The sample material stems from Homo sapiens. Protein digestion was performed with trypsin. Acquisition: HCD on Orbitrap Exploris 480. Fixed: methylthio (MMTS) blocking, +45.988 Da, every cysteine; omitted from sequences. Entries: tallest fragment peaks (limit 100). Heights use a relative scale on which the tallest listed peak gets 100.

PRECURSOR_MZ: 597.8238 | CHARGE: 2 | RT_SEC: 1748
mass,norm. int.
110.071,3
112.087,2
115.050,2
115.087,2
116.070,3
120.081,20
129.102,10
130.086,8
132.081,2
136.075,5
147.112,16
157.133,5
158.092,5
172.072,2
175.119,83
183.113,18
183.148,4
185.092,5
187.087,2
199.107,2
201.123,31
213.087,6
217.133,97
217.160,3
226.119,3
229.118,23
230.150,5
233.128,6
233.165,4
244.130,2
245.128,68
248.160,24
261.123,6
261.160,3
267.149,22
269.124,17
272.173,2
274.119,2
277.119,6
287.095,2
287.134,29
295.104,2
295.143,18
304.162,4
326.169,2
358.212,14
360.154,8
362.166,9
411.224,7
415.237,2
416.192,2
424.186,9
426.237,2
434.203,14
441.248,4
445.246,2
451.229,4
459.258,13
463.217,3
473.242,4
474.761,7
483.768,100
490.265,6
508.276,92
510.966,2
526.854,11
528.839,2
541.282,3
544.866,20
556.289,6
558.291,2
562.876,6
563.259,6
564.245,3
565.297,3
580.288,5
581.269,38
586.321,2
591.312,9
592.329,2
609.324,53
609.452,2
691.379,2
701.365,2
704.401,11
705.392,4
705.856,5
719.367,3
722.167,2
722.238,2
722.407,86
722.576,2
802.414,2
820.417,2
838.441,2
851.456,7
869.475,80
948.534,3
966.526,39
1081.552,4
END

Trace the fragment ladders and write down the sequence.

A neutral mass of 1193.633 Da follows from the precursor at m/z 597.8238 with charge 2+.

The y series is read from the C-terminus and starts from water plus a proton (19.018):
y1 147.112: +128.094 = K
y2 248.160: +101.048 = T
y3 411.224: +163.064 = Y
y4 508.276: +97.052 = P
y5 609.324: +101.048 = T
y6 722.407: +113.083 = L/I
y7 869.475: +147.068 = F
y8 966.526: +97.051 = P
y9 1081.552: +115.026 = D
What is left from the last y ion to MH+: 113.09 = L/I

b series from the N-terminal end, starting value H+ (1.007):
b2 229.118: +228.111 = perhaps D + L/I, or E + V, or M + P (order unknown)
b3 326.169: +97.051 = P
b4 473.242: +147.073 = F
b5 586.321: +113.079 = L/I

Spectrum assigned to LDPFLTPYTK (calc. 1193.633 Da). The steps do not tell L from I, so the letters chosen there are not shown by the ladders.

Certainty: very high, 99%
Assigned peaks: 120.08 (Imm-F); 129.10 (y1-H2O); 130.09 (y1-NH3); 136.08 (Imm-Y); 147.11 (y1); 185.09 (int. DP-CO); 199.11 (int. TP); 201.12 (a2); 213.09 (int. DP); 217.13 (int. PF-CO); 229.12 (b2); 230.15 (y2-H2O); 233.13 (int. PY-CO); 233.17 (int. FL-CO); 245.13 (int. PF); 248.16 (y2); 261.12 (int. PY); 261.16 (int. FL); 326.17 (b3); 358.21 (int. PFL); 360.15 (int. DPF); 411.22 (y3); 426.24 (y7-H2O^2+); 445.25 (a4); 459.26 (int. PFLT); 463.22 (int. TPYT); 473.24 (b4); 474.76 (y8-H2O^2+); 483.77 (y8^2+); 490.27 (y4-H2O); 508.28 (y4); 541.28 (y9^2+); 586.32 (b5); 591.31 (y5-H2O); 609.32 (y5); 704.40 (y6-H2O); 722.41 (y6); 851.46 (y7-H2O); 869.48 (y7); 966.53 (y8); 1081.55 (y9)